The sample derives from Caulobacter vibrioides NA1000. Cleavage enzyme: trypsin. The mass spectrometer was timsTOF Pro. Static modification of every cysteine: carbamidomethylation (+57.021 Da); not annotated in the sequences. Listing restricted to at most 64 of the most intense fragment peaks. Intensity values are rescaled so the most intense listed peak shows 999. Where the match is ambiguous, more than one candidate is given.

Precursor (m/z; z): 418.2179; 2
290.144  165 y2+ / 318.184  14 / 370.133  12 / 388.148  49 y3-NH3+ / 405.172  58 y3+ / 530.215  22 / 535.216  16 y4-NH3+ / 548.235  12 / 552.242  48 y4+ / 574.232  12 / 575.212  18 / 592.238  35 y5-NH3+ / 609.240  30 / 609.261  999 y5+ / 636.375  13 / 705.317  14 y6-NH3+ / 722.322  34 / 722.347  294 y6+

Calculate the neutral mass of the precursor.
834.421 Da; that is (m/z − 1.00728) times 2.

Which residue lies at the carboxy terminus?
R = arginine.

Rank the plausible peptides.
LLGFDDR (almost certain)

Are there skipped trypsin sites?
Zero.